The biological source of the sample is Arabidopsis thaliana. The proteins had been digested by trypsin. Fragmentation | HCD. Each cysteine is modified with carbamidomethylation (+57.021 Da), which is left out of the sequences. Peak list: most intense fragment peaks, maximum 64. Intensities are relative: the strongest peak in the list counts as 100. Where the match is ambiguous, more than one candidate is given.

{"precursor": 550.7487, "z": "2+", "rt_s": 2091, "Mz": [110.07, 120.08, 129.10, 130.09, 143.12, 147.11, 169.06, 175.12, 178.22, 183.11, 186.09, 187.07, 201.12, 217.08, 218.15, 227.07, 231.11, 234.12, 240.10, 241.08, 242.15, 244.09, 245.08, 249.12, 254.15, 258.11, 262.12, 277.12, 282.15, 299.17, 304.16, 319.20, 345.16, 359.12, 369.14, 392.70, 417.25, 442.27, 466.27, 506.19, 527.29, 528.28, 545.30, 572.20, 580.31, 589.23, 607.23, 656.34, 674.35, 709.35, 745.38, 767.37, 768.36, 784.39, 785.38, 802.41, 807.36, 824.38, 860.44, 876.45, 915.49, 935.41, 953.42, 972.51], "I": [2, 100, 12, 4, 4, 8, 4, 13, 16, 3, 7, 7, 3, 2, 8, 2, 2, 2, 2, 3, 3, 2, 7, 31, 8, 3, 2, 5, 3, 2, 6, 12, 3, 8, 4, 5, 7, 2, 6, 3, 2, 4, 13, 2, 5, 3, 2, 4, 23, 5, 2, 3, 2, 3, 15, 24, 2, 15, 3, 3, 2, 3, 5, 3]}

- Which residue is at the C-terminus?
  Lysine, written K.

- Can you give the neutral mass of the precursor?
  1099.483 Da, found by subtracting 1.00728 from the m/z and multiplying the difference by 2.

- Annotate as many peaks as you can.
  120.08 (F immonium), 129.10 (y1-H2O), 130.09 (y1-NH3), 147.11 (y1), 201.12 (y2-NH3), 217.08 (int ED-CO), 218.15 (y2), 227.07 (int ED-H2O), 234.12 (int NF-CO), 244.09 (int EN), 245.08 (int ED), 249.12 (a2), 262.12 (int NF), 277.12 (b2), 282.15 (y5-NH3++), 319.20 (y3), 359.12 (int DEN), 466.27 (y4), 506.19 (int DENF), 580.31 (y5), 709.35 (y6), 807.36 (y7-NH3), 824.38 (y7), 935.41 (y8-H2O), 953.42 (y8)

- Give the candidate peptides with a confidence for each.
  FEDENFTAK (confidence 99%)
Looks chimeric with: EGIQEQLER (2+), giving 175.12 (y1), 187.07 (b2), 304.16 (y2), 417.25 (y3), 545.30 (y4), 674.35 (y5), 802.41 (y6), 915.49 (y7), 972.51 (y8)